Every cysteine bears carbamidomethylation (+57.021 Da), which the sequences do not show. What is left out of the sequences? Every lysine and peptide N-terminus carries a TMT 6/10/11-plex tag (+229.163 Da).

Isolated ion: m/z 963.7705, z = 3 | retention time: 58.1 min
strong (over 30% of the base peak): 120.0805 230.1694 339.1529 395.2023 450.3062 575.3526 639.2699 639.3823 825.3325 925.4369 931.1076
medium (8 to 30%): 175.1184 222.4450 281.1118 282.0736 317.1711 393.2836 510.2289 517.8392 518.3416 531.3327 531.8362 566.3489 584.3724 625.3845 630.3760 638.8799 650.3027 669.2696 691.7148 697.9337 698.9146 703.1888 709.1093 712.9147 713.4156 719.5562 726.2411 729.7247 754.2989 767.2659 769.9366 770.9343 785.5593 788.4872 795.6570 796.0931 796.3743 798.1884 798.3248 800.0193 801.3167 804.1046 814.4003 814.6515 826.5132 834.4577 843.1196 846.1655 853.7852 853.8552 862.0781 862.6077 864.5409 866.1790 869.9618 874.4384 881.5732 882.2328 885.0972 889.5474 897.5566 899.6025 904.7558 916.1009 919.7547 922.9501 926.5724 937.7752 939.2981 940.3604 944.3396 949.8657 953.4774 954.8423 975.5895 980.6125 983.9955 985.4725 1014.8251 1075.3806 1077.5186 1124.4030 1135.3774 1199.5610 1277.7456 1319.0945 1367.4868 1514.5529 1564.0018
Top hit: KVVNYSQFNES(ph)DDADEDYGR [0.99]
PTMs: phosphorylation on S11 | Elemental formula: C115[13C]8H184N29[15N]2O47P | Theoretical neutral mass: 2888.2908 Da | Precursor mass error: -0.4 ppm | Cleavages seen: 15 of 19 | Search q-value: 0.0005 | Source protein: Nuclear casein kinase and cyclin-dependent kinase substrate 1 (nucks1a, Q66I37) | Organism: Danio rerio | Order not shown by the fragments: K1-V3, S11-D12, Y18-G19
Peak identities: 175.1184 y1+ +R | 395.2023 y3+ +YG | 510.2289 y4+ +D | 639.2699 y5+ +E | 754.2989 y6+ +D | 825.3325 y7+ +A | 940.3604 y8+ +D | 785.5593 b3+ +KVV | 393.2836 b3++ | 899.6025 b4+ +N | 450.3062 b4++ | 531.8362 b5++ +Y | 575.3526 b6++ +S | 1277.7456 b7+ +Q | 639.3823 b7++ | 712.9147 b8++ +F | 769.9366 b9++ +N | 834.4577 b10++ +E | 1124.4030 y10-H3PO4+ | 1367.4868 y12-H3PO4+ | 1514.5529 y13-H3PO4+ | 566.3489 b6-H2O++ | 630.3760 b7-H2O++ | 983.9955 b13-H3PO4++ | 931.1076 p-H3PO4+++ | 120.0805 Imm-F | 230.1694 whole tag

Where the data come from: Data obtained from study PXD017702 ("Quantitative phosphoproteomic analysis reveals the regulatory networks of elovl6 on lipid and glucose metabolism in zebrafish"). organism=Danio rerio. Experimental condition: material: liver; extract: IMAC phosphopeptide enrichment; tmt mix: wild type and elovl6 knockout livers. The peptides result from digestion with trypsin. The instrument in this experiment was Q Exactive Plus; ions were fragmented by HCD.